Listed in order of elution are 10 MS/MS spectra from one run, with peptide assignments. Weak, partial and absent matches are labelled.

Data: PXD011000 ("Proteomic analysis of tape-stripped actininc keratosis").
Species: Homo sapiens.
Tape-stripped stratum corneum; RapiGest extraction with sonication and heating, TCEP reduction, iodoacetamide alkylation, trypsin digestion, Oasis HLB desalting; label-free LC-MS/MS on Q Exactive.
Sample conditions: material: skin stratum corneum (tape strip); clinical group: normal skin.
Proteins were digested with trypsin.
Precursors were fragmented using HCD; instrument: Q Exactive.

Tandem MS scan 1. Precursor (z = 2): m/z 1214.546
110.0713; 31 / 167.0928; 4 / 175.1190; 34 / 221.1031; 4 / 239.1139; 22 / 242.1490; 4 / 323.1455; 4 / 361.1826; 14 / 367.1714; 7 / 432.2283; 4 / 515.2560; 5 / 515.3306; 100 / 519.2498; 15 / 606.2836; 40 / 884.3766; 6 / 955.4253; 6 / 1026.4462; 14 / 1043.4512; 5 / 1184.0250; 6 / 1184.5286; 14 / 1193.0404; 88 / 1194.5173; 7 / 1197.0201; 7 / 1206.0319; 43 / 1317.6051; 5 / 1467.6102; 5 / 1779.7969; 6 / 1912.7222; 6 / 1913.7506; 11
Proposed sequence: HTQTSSGGQAASSHEQ(+0.98)ARSSAGER
ID confidence: fair
Competing matches: HTQTSSGGQ(+0.98)AASSHEQARSSAGER [speculative]
Labelled peaks, taking the likeliest candidate: 175.12 (y1) | 361.18 (y3) | 519.25 (y5) | 606.28 (y6) | 239.11 (b2) | 367.17 (b3) | 884.38 (b9) | 955.43 (b10) | 1026.45 (b11) | 221.10 (b2-H2O) | 1206.03 (precursor-NH3++) | 110.07 (imm H)

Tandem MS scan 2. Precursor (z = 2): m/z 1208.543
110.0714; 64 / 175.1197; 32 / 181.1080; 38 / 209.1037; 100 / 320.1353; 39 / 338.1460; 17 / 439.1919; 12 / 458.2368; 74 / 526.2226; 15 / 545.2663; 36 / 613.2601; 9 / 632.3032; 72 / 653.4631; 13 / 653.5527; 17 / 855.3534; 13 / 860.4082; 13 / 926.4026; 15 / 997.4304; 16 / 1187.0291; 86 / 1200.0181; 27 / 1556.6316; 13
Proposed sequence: HAETSSGGQAASSQEQ(+0.98)ARSSPGER
ID confidence: tentative
Competing matches: HAETSSGGQAASSQ(+0.98)EQARSSPGER [tentative]; HAETSSGGQAASSQEQARSSPGER via the M+1 peak [speculative]
Labelled peaks, taking the likeliest candidate: 175.12 (y1) | 458.24 (y4) | 545.27 (y5) | 632.30 (y6) | 209.10 (b2) | 338.15 (b3) | 439.19 (b4) | 526.22 (b5) | 613.26 (b6) | 855.35 (b9) | 926.40 (b10) | 997.43 (b11) | 320.14 (b3-H2O) | 181.11 (a2) | 1200.02 (precursor-NH3++) | 110.07 (imm H)

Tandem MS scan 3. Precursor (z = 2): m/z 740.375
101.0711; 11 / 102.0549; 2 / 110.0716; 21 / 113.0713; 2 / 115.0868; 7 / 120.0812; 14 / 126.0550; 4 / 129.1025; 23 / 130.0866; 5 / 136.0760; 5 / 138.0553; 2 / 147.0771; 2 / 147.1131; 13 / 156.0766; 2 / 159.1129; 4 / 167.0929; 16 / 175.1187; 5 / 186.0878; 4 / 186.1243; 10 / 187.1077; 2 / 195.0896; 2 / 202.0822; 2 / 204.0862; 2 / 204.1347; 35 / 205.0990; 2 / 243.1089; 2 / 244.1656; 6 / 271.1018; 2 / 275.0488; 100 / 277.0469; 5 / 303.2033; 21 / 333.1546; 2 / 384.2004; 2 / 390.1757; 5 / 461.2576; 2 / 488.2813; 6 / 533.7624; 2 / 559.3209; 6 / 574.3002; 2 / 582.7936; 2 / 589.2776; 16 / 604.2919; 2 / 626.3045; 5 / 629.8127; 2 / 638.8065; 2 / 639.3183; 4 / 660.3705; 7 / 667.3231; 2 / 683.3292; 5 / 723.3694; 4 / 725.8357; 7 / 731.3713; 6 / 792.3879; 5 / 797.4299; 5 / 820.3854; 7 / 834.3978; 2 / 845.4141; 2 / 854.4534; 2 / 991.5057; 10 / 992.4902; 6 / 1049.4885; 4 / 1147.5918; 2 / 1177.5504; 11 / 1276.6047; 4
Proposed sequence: FGQGVH(+57.02)HTAGQVGK
ID confidence: tentative
Competing matches: FGQGVHH(+57.02)TAGQVGK [speculative]
Labelled peaks, taking the likeliest candidate: 147.11 (y1) | 204.13 (y2) | 303.20 (y3) | 488.28 (y5) | 559.32 (y6) | 660.37 (y7) | 797.43 (y8) | 991.51 (y9) | 1147.59 (y11) | 574.30 (y11++) | 205.10 (b2) | 333.15 (b3) | 390.18 (b4) | 683.33 (b6) | 820.39 (b7) | 1049.49 (b10) | 1177.55 (b11) | 589.28 (b11++) | 1276.60 (b12) | 638.81 (b12++) | 667.32 (b13++) | 129.10 (y1-H2O) | 130.09 (y1-NH3) | 186.12 (y2-H2O) | 187.11 (y2-NH3) | 629.81 (b12-H2O++) | 792.39 (a7) | 731.37 (precursor-H2O++) | 186.09 (int GQ) | 243.11 (int GQG) | 101.07 (imm Q) | 110.07 (imm H) | 120.08 (imm F)

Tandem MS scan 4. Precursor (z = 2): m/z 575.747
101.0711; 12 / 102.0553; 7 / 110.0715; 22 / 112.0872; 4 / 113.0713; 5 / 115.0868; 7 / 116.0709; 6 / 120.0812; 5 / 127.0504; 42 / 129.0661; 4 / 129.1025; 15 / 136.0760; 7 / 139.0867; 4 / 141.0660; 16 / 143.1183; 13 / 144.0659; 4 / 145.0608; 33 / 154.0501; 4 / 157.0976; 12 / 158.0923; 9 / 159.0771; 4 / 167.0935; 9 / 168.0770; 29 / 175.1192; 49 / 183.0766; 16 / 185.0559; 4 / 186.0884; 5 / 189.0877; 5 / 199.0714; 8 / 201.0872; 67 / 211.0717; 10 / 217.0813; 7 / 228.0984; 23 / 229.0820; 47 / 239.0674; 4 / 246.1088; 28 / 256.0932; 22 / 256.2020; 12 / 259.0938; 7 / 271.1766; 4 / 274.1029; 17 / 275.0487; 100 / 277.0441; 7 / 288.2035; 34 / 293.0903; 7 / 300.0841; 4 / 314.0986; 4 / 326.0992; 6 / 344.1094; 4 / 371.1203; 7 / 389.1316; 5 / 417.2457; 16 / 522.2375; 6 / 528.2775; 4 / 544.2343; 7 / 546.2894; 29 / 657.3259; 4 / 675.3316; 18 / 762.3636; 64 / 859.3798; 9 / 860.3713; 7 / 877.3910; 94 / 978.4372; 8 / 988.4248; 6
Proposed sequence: (+57.02)-DTDSEEEIR
ID confidence: good
Competing matches: D(+57.02)TDSEEEIR [speculative]
Cleavages seen: 8 of 8 | Order not shown by the fragments: none
Labelled peaks, taking the likeliest candidate: 175.12 (y1) | 288.20 (y2) | 417.25 (y3) | 546.29 (y4) | 675.33 (y5) | 762.36 (y6) | 877.39 (y7) | 978.44 (y8) | 274.10 (b2) | 389.13 (b3) | 158.09 (y1-NH3) | 271.18 (y2-NH3) | 528.28 (y4-H2O) | 657.33 (y5-H2O) | 859.38 (y7-H2O) | 860.37 (y7-NH3) | 256.09 (b2-H2O) | 371.12 (b3-H2O) | 145.06 (a1) | 246.11 (a2) | 189.09 (int TD-CO) | 199.07 (int TD-H2O) | 217.08 (int TD) | 259.09 (int EE) | 102.06 (imm E) | 112.09 (imm R-NH3)

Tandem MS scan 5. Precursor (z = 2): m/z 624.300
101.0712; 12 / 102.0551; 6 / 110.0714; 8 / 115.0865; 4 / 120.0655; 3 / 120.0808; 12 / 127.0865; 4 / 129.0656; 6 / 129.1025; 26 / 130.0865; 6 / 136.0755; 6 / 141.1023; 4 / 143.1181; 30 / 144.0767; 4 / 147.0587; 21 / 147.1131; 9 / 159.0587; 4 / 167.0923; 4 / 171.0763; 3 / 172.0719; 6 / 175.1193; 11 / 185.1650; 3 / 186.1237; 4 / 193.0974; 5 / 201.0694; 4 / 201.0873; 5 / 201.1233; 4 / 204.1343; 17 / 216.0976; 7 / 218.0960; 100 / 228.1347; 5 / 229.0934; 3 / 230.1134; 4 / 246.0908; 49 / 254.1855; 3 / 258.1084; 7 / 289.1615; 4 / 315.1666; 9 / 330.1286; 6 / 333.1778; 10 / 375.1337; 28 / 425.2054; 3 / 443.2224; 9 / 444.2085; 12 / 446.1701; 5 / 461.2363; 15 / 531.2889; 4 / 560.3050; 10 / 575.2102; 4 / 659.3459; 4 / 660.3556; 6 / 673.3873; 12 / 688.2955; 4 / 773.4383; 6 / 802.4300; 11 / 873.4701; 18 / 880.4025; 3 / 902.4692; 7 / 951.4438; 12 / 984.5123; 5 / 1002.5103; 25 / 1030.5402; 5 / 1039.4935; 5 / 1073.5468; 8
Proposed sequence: (+43.01)-MAEAELVQEGK
ID confidence: good
Cleavages seen: 10 of 10 | Order not shown by the fragments: none
Labelled peaks: 147.11 (y1) | 204.13 (y2) | 333.18 (y3) | 461.24 (y4) | 560.31 (y5) | 673.39 (y6) | 802.43 (y7) | 873.47 (y8) | 1002.51 (y9) | 1073.55 (y10) | 246.09 (b2) | 375.13 (b3) | 446.17 (b4) | 575.21 (b5) | 688.30 (b6) | 129.10 (y1-H2O) | 130.09 (y1-NH3) | 186.12 (y2-H2O) | 315.17 (y3-H2O) | 443.22 (y4-H2O) | 444.21 (y4-NH3) | 147.06 (a1) | 218.10 (a2) | 201.09 (int AE) | 228.13 (int VQ) | 230.11 (int QE-CO) | 258.11 (int QE) | 330.13 (int EAE) | 101.07 (imm Q) | 102.06 (imm E)

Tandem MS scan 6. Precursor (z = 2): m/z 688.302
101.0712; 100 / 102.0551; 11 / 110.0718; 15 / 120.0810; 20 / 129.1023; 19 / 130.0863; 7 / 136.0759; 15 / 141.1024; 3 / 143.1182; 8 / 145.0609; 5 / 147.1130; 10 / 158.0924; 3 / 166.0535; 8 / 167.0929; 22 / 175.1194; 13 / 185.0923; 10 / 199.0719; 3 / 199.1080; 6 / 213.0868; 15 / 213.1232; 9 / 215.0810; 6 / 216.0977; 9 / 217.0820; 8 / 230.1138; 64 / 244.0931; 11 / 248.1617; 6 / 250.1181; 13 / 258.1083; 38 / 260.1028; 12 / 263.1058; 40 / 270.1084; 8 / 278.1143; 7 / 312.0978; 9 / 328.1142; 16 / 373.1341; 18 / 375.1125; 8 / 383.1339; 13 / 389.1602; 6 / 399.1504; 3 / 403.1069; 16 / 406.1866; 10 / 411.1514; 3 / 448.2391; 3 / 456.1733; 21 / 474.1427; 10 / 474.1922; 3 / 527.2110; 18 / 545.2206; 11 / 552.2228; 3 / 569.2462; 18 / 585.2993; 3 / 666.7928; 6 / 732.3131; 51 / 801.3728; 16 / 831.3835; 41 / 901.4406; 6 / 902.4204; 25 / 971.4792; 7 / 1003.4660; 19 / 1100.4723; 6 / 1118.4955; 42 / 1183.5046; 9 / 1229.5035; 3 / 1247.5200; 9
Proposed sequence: (+57.02)-AEDTAVYYC(+57.02)AR
ID confidence: fair
Competing matches: AE(+57.02)DTAVYYC(+57.02)AR [speculative]
Labelled peaks, taking the likeliest candidate: 175.12 (y1) | 406.19 (y3) | 569.25 (y4) | 732.31 (y5) | 831.38 (y6) | 902.42 (y7) | 1003.47 (y8) | 1118.50 (y9) | 1247.52 (y10) | 258.11 (b2) | 373.13 (b3) | 545.22 (b5) | 158.09 (y1-NH3) | 389.16 (y3-NH3) | 552.22 (y4-NH3) | 1100.47 (y9-H2O) | 456.17 (b4-H2O) | 527.21 (b5-H2O) | 101.07 (a1) | 230.11 (a2) | 199.07 (int DT-H2O) | 217.08 (int DT) | 102.06 (imm E) | 136.08 (imm Y)

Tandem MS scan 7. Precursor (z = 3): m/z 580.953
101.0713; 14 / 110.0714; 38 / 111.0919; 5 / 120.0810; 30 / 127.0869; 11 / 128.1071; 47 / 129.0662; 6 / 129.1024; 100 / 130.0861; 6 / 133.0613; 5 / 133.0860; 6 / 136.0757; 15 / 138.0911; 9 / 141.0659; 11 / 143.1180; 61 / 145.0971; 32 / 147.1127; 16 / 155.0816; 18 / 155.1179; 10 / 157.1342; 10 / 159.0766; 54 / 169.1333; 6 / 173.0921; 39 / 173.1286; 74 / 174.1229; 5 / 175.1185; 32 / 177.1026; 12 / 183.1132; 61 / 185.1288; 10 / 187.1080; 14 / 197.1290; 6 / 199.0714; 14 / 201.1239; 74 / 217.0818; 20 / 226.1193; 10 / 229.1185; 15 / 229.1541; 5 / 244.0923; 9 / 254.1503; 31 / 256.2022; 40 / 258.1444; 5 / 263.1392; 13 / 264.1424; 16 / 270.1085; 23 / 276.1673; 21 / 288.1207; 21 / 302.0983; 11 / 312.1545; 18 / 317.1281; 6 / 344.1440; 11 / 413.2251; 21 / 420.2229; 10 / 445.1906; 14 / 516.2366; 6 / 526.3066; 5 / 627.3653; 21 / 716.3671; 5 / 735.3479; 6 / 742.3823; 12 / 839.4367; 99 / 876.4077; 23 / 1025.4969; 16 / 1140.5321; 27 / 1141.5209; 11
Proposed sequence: VTATDLDE(+57.02)PDTLHTR
ID confidence: fair
Labelled peaks: 175.12 (y1) | 276.17 (y2) | 413.23 (y3) | 526.31 (y4) | 627.37 (y5) | 742.38 (y6) | 839.44 (y7) | 420.22 (y7++) | 1025.50 (y8) | 1140.53 (y9) | 735.35 (y12++) | 201.12 (b2) | 183.11 (b2-H2O) | 254.15 (b3-H2O) | 173.13 (a2) | 270.11 (int ATD-H2O) | 288.12 (int ATD) | 344.14 (int DLD) | 445.19 (int TDLD) | 110.07 (imm H)

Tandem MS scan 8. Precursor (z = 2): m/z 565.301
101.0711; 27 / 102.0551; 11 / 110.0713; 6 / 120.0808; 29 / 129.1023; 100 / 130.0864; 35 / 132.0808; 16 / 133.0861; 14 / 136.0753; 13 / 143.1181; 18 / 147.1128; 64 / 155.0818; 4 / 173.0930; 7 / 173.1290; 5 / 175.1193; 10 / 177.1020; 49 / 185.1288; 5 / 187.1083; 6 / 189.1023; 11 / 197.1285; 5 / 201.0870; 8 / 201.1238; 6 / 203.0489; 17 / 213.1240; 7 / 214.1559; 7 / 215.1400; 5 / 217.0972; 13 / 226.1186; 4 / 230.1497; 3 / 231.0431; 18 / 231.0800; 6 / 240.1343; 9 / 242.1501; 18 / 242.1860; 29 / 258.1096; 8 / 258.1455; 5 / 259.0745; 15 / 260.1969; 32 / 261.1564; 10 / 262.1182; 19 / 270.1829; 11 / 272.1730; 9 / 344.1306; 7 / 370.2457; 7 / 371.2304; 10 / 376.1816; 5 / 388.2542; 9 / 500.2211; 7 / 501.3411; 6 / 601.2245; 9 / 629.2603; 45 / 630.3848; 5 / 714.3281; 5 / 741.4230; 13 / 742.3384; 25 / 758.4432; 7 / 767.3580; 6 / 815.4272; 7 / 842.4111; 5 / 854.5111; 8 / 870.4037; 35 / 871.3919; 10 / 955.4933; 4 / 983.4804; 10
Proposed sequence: M(+15.99)E(-18.01)LQEIQLK
ID confidence: fair
Competing matches: M(+15.99)E(-18.01)IQEIQLK [speculative]
Labelled peaks, taking the likeliest candidate: 147.11 (y1) | 260.20 (y2) | 388.25 (y3) | 501.34 (y4) | 630.38 (y5) | 758.44 (y6) | 259.07 (b2) | 500.22 (b4) | 629.26 (b5) | 742.34 (b6) | 870.40 (b7) | 983.48 (b8) | 129.10 (y1-H2O) | 130.09 (y1-NH3) | 242.19 (y2-H2O) | 370.25 (y3-H2O) | 371.23 (y3-NH3) | 741.42 (y6-NH3) | 854.51 (y7-NH3) | 231.08 (a2) | 842.41 (a7) | 955.49 (a8) | 101.07 (imm Q) | 102.06 (imm E)

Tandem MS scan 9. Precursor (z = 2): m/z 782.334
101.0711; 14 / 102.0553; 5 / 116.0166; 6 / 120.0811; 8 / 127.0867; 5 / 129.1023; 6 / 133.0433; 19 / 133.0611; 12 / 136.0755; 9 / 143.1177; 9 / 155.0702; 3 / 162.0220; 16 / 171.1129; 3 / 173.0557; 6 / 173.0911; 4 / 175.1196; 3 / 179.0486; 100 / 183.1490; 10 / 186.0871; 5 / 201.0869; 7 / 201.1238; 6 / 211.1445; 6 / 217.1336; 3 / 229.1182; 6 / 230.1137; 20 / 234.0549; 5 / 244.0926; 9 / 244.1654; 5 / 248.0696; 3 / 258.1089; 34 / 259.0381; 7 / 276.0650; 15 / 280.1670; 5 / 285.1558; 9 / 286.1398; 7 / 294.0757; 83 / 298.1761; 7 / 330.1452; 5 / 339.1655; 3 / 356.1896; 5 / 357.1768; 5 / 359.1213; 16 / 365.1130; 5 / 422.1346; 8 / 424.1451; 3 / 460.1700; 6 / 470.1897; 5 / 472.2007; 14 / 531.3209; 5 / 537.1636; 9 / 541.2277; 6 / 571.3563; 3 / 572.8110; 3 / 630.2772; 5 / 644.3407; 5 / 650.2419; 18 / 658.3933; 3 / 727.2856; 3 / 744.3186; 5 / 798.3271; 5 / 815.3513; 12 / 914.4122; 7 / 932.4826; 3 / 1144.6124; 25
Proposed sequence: AEGSDVANAVLDGADC(+57.02)
ID confidence: firm
Cleavages seen: 12 of 15 | Termini: one end was not made by the enzyme | Order not shown by the fragments: A1-E2, S4-D5, V6-A7
Labelled peaks: 179.05 (y1) | 294.08 (y2) | 365.11 (y3) | 422.13 (y4) | 537.16 (y5) | 650.24 (y6) | 201.09 (b2) | 258.11 (b3) | 460.17 (b5) | 630.28 (b7) | 744.32 (b8) | 815.35 (b9) | 914.41 (b10) | 276.07 (y2-H2O) | 541.23 (b6-H2O) | 727.29 (b8-NH3) | 798.33 (b9-NH3) | 173.09 (a2) | 230.11 (a3) | 143.12 (int VA-CO) | 171.11 (int VA) | 173.06 (int DG) | 186.09 (int AN) | 201.12 (int LD-CO) | 229.12 (int LD) | 244.09 (int DGA) | 285.16 (int VAN) | 286.14 (int DVA) | 357.18 (int LDGA) | 359.12 (int DGAD) | 102.06 (imm E) | 133.04 (imm C(cam))

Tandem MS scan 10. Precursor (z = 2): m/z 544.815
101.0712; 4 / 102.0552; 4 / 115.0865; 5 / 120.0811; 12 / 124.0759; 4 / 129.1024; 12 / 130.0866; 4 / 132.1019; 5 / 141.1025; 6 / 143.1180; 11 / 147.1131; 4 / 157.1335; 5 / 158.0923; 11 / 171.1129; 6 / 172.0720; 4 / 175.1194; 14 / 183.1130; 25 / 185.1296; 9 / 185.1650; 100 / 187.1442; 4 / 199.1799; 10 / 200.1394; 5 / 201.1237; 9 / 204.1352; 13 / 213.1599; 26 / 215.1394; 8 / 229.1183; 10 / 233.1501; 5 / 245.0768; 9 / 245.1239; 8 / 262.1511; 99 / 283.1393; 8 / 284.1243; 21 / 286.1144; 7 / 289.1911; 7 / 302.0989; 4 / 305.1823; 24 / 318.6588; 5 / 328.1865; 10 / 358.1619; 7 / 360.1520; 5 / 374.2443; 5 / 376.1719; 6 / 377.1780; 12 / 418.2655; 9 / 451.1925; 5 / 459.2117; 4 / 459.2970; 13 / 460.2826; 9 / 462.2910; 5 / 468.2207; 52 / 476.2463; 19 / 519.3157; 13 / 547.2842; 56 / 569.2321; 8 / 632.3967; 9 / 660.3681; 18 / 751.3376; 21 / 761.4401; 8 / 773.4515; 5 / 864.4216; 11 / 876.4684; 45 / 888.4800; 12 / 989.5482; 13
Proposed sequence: unassigned